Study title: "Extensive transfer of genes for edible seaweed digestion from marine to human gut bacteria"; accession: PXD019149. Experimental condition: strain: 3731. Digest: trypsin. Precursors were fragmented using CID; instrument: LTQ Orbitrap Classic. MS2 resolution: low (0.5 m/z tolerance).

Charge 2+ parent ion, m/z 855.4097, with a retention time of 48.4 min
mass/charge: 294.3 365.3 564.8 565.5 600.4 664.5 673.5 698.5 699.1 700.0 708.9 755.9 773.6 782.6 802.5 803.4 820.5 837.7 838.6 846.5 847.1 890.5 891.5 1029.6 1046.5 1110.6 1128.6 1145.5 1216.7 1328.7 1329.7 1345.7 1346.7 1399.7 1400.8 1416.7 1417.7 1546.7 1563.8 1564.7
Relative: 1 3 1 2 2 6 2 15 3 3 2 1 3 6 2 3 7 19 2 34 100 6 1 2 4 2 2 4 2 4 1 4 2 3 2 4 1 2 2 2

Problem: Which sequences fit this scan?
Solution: QADREGYPEVAEAFK
ID confidence: confident
Could also be: none close

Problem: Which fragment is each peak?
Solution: 294.3 is y2 +FK, 365.3 is y3 +A, 565.5 is y5 +AE, 664.5 is y6 +V, 890.5 is y8 +PE, 698.5 is y12^2, 600.4 is b5, 820.5 is b7 +GY, 1046.5 is b9 +PE, 1145.5 is b10 +V, 1216.7 is b11 +A, 1345.7 is b12 +E, 1416.7 is b13 +A, 803.4 is b7-NH3, 1029.6 is b9-NH3, 1128.6 is b10-NH3, 1328.7 is b12-NH3, 1399.7 is b13-NH3, 1546.7 is b14-NH3, 846.5 is precursor-H2O^2, 891.5 is y8 iso1, 1329.7 is b12-NH3 iso1, 1346.7 is b12 iso1, 1400.8 is b13-NH3 iso1, 1417.7 is b13 iso1

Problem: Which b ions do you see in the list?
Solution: b5, b7, b9, b10, b11, b12 and b13.

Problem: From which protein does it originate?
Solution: NADH peroxidase (rbr3A, A0A0P0FQ19), residues 85 to 99.